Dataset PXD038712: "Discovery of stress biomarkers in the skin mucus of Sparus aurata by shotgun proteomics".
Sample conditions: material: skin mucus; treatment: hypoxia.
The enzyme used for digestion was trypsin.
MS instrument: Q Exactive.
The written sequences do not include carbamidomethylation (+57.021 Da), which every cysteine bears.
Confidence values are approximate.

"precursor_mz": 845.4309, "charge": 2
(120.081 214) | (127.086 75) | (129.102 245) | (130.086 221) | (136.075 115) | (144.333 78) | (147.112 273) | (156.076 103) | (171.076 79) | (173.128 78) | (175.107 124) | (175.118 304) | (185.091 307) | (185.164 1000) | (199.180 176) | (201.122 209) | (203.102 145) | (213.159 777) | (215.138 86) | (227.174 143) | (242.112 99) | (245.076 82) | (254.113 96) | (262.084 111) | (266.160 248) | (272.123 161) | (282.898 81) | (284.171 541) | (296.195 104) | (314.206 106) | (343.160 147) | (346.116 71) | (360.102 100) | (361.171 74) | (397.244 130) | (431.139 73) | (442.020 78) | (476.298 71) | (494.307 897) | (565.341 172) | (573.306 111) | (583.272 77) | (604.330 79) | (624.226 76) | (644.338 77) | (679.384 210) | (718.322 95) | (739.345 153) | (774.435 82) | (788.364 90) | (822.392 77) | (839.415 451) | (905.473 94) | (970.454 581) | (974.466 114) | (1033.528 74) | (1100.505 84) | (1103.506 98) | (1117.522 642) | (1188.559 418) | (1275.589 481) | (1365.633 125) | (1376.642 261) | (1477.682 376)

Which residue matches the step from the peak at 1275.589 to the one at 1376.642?
Observed difference: 101.053. Matching residue: threonine (T). Residue mass: 101.048.

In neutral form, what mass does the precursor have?
1688.847 Da, i.e. (m/z − 1.00728) × 2.

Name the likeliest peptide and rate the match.
1. LVTTSAFMCNAPIHK (90%)

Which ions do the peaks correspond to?
120.081 [F immonium] | 129.102 [y1-H2O] | 130.086 [y1-NH3] | 147.112 [y1] | 173.128 [int(VT-CO)] | 175.107 [int(TT-CO)] | 185.091 [int(TT-H2O)] | 185.164 [a2] | 201.122 [int(VT)] | 203.102 [int(TT)] | 213.159 [b2] | 266.160 [y2-H2O] | 284.171 [y2] | 296.195 [b3-H2O] | 314.206 [b3] | 346.116 [int(CNA)] | 361.171 [int(TTSA)] | 397.244 [b4-H2O] | 476.298 [y4-H2O] | 494.307 [y4] | 565.341 [y5] | 679.384 [y6] | 739.345 [y13^2+] | 822.392 [y7-NH3] | 839.415 [y7] | 970.454 [y8] | 1100.505 [y9-NH3] | 1117.522 [y9] | 1188.559 [y10] | 1275.589 [y11] | 1376.642 [y12] | 1477.682 [y13]

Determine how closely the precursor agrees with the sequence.
Since the calculated m/z is 845.4262, the error works out to +5.6 ppm.

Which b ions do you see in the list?
b2 and b3.

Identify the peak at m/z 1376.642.
m/z 1376.642 is assigned as y12, that is, the last 12 residues (TSAFMCNAPIHK), charge 1+.

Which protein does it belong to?
Si:ch211-153b23.5 (si:ch211-153b23.5, A0A671W9C1), residues 194 to 208.